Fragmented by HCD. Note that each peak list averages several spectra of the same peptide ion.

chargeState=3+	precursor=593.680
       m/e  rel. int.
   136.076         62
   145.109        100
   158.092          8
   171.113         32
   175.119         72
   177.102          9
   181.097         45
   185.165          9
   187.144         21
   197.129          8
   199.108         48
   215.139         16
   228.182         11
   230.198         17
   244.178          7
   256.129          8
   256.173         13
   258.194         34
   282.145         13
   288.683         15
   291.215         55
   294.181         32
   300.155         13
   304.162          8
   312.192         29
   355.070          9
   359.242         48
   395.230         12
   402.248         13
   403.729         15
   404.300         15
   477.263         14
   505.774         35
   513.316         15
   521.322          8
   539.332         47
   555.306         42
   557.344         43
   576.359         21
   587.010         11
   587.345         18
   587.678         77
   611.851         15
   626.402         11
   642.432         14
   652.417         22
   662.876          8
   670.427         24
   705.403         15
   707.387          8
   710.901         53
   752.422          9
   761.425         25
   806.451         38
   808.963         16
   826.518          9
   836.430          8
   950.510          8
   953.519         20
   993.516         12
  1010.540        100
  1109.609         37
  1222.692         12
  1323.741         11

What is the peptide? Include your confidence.
[+144.1021]-LTPTLVGFTEK[+144.1021]ER, secure

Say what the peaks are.
175.119 -> y1; 304.162 -> y2; 576.359 -> y3; 288.683 -> y3²⁺; 705.403 -> y4; 806.451 -> y5; 403.729 -> y5²⁺; 953.519 -> y6; 477.263 -> y6²⁺; 1010.540 -> y7; 505.774 -> y7²⁺; 1109.609 -> y8; 555.306 -> y8²⁺; 1222.692 -> y9; 611.851 -> y9²⁺; 1323.741 -> y10; 710.901 -> y11²⁺; 761.425 -> y12²⁺; 258.194 -> b1; 359.242 -> b2; 557.344 -> b4; 670.427 -> b5; 826.518 -> b7; 158.092 -> y1-NH3; 993.516 -> y7-NH3; 752.422 -> y12-H2O²⁺; 539.332 -> b4-H2O; 652.417 -> b5-H2O; 230.198 -> a1; 642.432 -> a5; 587.678 -> prec-H2O³⁺; 171.113 -> internal-TP-CO; 181.097 -> internal-TP-H2O; 187.144 -> internal-TL-CO; 197.129 -> internal-TL-H2O; 199.108 -> internal-TP; 215.139 -> internal-TL; 282.145 -> internal-TPT-H2O; 294.181 -> internal-PTL-H2O; 300.155 -> internal-TPT; 312.192 -> internal-PTL; 402.248 -> internal-EK[+144.1021]; 145.109 -> whole tag